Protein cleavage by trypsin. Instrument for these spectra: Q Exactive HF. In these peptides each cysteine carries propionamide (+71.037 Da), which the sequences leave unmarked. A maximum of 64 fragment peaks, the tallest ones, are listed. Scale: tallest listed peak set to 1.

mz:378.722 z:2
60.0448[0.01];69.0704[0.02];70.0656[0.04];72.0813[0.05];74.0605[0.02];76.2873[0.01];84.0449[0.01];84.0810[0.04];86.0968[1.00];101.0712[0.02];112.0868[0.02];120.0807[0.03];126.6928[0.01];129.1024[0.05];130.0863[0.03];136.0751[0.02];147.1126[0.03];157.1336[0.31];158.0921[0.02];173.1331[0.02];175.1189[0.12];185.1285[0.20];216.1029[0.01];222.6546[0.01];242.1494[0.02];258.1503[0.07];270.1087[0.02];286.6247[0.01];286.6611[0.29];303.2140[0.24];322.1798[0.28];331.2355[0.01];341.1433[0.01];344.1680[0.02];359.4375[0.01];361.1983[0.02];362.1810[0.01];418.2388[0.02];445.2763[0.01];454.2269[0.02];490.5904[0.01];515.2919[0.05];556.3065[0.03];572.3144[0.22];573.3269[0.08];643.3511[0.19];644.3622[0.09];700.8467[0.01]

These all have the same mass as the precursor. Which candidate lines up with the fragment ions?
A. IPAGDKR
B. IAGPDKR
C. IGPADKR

IAGPDKR, option B. Series b and y, matched ions: 6 for A, 12 for B and 6 for C.

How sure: 99%
Labelled peaks:
70.0656,Imm-P
84.0810,Imm-K-NH3
86.0968,Imm-L/I
112.0868,Imm-R-NH3
157.1336,a2
158.0921,y1-NH3
175.1189,y1
185.1285,b2
242.1494,b3
258.1503,y4(2+)
270.1087,internal-GPD
286.6611,y5(2+)
303.2140,y2
322.1798,y6(2+)
341.1433,internal-AGPD
418.2388,y3
454.2269,b5
515.2919,y4
572.3144,y5
643.3511,y6